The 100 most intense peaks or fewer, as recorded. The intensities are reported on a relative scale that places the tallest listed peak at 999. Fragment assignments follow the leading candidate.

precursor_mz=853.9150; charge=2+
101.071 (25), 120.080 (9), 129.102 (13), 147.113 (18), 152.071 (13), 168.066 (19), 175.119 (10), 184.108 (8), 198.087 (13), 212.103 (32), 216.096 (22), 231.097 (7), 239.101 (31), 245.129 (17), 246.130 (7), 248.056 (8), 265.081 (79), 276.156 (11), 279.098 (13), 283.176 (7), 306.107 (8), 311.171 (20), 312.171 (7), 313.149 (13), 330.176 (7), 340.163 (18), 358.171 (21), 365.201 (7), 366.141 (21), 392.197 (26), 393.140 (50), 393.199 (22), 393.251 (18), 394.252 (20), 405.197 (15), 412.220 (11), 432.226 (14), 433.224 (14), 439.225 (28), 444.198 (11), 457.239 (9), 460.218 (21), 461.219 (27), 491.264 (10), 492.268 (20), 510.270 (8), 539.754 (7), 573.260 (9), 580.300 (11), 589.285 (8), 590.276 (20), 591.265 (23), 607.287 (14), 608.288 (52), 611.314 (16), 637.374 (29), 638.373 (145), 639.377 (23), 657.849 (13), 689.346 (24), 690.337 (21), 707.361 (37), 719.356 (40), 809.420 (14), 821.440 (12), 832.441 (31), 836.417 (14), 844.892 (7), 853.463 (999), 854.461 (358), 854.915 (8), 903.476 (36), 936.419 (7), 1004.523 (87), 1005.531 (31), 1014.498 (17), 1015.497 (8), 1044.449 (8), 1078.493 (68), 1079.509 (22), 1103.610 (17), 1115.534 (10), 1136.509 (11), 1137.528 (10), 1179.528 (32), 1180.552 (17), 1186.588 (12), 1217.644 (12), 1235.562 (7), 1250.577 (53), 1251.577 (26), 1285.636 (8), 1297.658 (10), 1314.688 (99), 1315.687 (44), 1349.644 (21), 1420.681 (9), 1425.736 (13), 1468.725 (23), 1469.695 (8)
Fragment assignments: 147.113 = y1 +K | 276.156 = y2 +E | 1078.493 = y9 | 539.754 = y9(2+) | 1179.528 = y10 +T | 590.276 = y10(2+) | 1250.577 = y11 +A | 1349.644 = y12 +V | 1420.681 = y13 +A | 216.096 = b3 +GTG | 358.171 = b5 +AA | 457.239 = b6 +V | 129.102 = y1-H2O | 460.218 = y4-H2O | 1014.498 = y9-CH4SO | 1115.534 = y10-CH4SO | 198.087 = b3-H2O | 340.163 = b5-H2O | 439.225 = b6-H2O | 510.270 = b7-H2O | 611.314 = b8-H2O | 809.420 = b10-CH4SO | 330.176 = a5 | 844.892 = p-H2O(2+) | 101.071 = immonium Q | 1015.497 = y9-CH4SO 13C | 1251.577 = y11 13C
Candidate: GTGAAVATPM[Oxidation]LQDMAEK
Confidence: 0.50
Not ruled out: GTGAAVATPMLQDM[Oxidation]AEK (0.35)

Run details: Enzymatic digestion was performed using trypsin. Acquisition details: instrument Orbitrap Exploris 480, fragmentation HCD.